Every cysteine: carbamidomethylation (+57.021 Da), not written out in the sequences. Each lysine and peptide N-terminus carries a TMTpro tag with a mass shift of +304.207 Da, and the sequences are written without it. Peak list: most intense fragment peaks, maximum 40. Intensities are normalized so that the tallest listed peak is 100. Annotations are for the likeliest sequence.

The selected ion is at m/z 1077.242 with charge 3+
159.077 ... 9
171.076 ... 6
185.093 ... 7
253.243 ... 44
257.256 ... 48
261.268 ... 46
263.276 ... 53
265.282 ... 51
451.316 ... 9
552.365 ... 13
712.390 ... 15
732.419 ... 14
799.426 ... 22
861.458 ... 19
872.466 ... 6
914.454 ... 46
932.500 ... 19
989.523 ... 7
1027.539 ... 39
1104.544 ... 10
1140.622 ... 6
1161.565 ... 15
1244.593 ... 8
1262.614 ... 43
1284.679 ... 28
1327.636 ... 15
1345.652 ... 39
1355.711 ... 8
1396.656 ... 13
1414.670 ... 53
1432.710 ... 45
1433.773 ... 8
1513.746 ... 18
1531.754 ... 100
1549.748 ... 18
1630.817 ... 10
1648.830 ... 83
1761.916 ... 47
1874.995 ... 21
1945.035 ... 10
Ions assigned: 159.077 is internal GT; 451.316 is y1; 552.365 is y2; 712.390 is y3; 732.419 is b4; 799.426 is y4; 861.458 is b5; 914.454 is y5; 932.500 is b6; 989.523 is b7; 1027.539 is y6; 1104.544 is b8; 1140.622 is y7; 1161.565 is b9; 1244.593 is b10-H2O; 1262.614 is b10; 1284.679 is y9; 1345.652 is b11-H2O; 1355.711 is y10; 1531.754 is b13-H2O; 1549.748 is b13; 1630.817 is b14-H2O; 1648.830 is b14; 1761.916 is b15; 1874.995 is b16
Interpretation: AQDIEAGDGTTSVVIIAGSLLDSCTK (99%)
Mods: only the fixed ones
Calculated monoisotopic mass: 3228.7045 Da
Share of listed intensity explained: 60%
Bonds covered: 19 of 25
Order not shown by the fragments: A1-I4, T11-V13, G18-S19

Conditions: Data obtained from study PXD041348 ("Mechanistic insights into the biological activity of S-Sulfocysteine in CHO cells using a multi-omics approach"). Sampled organism(s): Cricetulus griseus. The sample: run type: fraction series; strain: CHO-K1 GS; material: cells; extract: tryptic peptides, high pH reversed-phase fraction; fraction: fraction 3. Digest: trypsin. Spectra were acquired on timsTOF Pro.